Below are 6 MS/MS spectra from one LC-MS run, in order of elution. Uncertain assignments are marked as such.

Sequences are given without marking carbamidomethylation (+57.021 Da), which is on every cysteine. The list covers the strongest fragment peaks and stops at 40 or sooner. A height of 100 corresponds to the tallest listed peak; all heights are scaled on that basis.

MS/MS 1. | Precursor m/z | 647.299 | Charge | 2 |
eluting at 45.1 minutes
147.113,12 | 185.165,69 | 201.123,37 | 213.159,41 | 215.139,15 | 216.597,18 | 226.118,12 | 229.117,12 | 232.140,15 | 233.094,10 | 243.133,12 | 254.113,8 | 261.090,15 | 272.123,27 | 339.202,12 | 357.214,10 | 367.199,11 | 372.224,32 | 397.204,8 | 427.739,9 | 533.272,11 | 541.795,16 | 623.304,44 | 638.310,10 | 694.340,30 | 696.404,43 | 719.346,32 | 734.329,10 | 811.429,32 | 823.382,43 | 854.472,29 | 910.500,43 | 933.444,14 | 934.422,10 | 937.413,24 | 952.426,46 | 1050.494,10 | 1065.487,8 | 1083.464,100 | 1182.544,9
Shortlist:
1) AAAM[Oxidation]DVWADTAR - fairly confident
Theoretical neutral mass: 1292.5819 Da
Cleavages seen: 3 of 11
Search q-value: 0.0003
Source protein: Protein transport protein sec16 (SEC16A, F1N6K7)
Species: Bos taurus
Peak identities: y5 at 533.27; y6 at 719.35; y8 at 933.44
Likely also present: EAAIVDPVQPQK [z=2] - y1 at 147.11; b3 at 272.12; y3 at 372.22; y6 at 696.40; y7 at 811.43; y8 at 910.50

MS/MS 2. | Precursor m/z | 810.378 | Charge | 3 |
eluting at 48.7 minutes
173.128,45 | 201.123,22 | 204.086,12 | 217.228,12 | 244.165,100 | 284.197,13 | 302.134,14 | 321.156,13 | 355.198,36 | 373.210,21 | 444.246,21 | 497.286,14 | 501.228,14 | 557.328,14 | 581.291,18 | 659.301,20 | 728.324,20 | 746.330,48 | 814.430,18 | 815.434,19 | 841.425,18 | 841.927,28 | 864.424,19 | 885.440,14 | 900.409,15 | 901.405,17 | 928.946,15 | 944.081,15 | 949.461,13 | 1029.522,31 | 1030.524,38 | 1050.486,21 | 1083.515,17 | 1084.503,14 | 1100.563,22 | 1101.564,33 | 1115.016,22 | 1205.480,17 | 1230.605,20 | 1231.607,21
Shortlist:
1) SLEDQEAM[Oxidation]RPLEEENQEPLR - fairly confident
Theoretical neutral mass: 2428.1176 Da
Cleavages seen: 5 of 19
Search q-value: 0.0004
Source protein: Nestin (NES, A0AAA9SDR8)
Species: Bos taurus
Peak identities: y7 at 885.44; y14^2 at 864.42; y15^2 at 928.95; y17^2 at 1050.49; y18^2 at 1115.02; b2 at 201.12; a2 at 173.13

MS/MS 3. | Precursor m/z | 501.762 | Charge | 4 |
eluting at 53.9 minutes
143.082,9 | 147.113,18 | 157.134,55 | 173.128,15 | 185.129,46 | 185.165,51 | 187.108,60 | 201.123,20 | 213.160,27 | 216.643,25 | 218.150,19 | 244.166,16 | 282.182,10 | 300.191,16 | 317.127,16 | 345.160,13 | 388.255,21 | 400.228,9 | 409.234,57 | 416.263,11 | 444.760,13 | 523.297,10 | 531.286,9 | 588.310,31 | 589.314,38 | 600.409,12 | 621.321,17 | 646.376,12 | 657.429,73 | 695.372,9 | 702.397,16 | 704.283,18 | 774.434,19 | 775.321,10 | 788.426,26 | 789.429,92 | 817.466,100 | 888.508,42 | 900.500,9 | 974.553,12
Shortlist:
1) AASERDTDIASLQEELKK - fairly confident
Theoretical neutral mass: 2003.0171 Da
Cleavages seen: 6 of 17
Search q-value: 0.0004
Peak identities: y1 at 147.11; y5 at 646.38; y6 at 774.43; y8 at 974.55; y9^2 at 523.30; y16^3 at 621.32; b2 at 143.08
Likely also present: VLSIGDGIAR [z=2] - b2 at 213.16; b3 at 300.19; y4 at 416.26; y5 at 531.29; y6 at 588.31; y8 at 788.43

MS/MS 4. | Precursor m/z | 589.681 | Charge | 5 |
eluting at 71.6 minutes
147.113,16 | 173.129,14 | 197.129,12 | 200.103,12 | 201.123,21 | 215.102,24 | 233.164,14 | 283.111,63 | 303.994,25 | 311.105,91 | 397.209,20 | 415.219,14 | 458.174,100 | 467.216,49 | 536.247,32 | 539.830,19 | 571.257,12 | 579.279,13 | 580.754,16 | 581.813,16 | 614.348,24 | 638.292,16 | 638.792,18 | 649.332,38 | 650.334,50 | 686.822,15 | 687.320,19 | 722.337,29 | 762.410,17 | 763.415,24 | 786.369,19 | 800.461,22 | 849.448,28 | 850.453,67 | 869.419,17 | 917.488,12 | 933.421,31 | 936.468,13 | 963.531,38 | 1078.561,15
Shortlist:
1) DQHDTFFLRDPAQAQQLPM[Oxidation]DYVHR - tentative
Peak identities: y7 at 933.42; y7^2 at 467.22; b10^2 at 638.29; b11^2 at 686.82; b12^2 at 722.34; b13^2 at 786.37; y9-NH3^2 at 579.28; b10^2 M+1 at 638.79; b11^2 M+1 at 687.32

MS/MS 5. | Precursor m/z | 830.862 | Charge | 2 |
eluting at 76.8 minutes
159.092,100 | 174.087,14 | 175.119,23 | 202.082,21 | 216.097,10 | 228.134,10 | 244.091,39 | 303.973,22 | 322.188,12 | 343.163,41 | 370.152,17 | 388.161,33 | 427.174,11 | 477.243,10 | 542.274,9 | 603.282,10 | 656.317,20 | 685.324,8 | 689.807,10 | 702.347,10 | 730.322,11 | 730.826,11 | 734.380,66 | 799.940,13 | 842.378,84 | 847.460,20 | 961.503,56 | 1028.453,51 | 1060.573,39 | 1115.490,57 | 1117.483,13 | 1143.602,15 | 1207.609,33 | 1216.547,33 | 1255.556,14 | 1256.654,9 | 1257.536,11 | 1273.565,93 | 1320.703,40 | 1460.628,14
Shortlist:
1) NSWGTSWGENGYFR - confident
Theoretical neutral mass: 1659.7066 Da
Cleavages seen: 10 of 13
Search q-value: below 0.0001
Peak identities: y1 at 175.12; y2 at 322.19; y4 at 542.27; y5 at 656.32; y7 at 842.38; y8 at 1028.45; y9 at 1115.49; y10 at 1216.55; y11 at 1273.57; y12^2 at 730.32; b2 at 202.08; b3 at 388.16; y11-H2O at 1255.56; b3-H2O at 370.15; b4-H2O at 427.17; a2 at 174.09; internal-EN-CO at 216.10; internal-EN at 244.09; imm(W) at 159.09; y12^2 M+1 at 730.83

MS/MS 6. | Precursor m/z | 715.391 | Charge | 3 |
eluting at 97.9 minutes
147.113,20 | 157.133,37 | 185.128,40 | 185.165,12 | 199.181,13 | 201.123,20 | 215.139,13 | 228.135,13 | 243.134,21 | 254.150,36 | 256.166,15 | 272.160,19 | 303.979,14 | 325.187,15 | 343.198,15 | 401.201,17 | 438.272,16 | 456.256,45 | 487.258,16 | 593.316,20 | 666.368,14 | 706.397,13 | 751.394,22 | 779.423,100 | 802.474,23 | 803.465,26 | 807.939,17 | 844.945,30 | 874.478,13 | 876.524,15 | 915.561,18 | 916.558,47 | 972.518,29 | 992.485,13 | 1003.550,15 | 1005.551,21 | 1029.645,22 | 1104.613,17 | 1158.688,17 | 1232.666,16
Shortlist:
1) ALASLMPEVQVEGLLHPSPR - confident
Theoretical neutral mass: 2143.1460 Da
Cleavages seen: 11 of 19
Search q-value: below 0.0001
Source protein: Single-strand selective monofunctional uracil DNA glycosylase (SMUG1, Q59I47)
Species: Bos taurus
Peak identities: y4 at 456.26; y5 at 593.32; y6 at 706.40; y9 at 1005.55; y10 at 1104.61; y11 at 1232.67; y12^2 at 666.37; y14^2 at 779.42; b2 at 185.13; b3 at 256.17; b4 at 343.20; b16^2 at 844.95; b4-H2O at 325.19; b5-H2O at 438.27; a2 at 157.13; internal-SL at 201.12; internal-VQ at 228.14; internal-LAS-H2O at 254.15; internal-LAS at 272.16

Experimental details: Sample species: Bos taurus. Testis tissue homogenized, digested with PreOmics iST kit; label-free DDA on Q Exactive HF-X with M-Class UPLC, C18 column, 85 min gradient. Sample conditions: material: testes parenchyma. The sample was digested using trypsin. Fragmentation | HCD.